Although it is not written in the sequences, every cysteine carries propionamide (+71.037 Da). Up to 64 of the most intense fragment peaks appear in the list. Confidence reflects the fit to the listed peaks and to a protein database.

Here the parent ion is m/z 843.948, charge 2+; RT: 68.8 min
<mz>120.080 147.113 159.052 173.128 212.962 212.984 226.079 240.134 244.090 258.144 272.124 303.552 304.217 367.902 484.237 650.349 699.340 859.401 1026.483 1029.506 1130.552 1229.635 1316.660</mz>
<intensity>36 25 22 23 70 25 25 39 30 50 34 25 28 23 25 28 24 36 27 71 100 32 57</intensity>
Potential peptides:
1. GLSISVTGIRPCAAEAA, 90%
Calculated mass: 1685.8771 Da
Matched intensity: 49%
From protein: Complement component C7 (C7, F1N045)
Location: 827-843
Taxon: Bos taurus
Neutral mass: 1685.881 Da
Peak identities:
b3-H2O: 240.13
b3: 258.14
y3-H2O: 272.12
y8: 859.40
y10: 1029.51
y11: 1130.55
y12: 1229.64
y13: 1316.66

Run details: Species sampled: Bos taurus. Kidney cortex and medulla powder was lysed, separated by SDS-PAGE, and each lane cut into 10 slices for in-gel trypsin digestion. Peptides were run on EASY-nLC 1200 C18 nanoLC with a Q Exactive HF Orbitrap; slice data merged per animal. Recorded for this sample: strain: German Holstein; material: kidney cortex and medulla; medium: total mixed ration, 15% crude protein. The protein sample was treated with trypsin for digestion. Mass spectrometer: Q Exactive HF.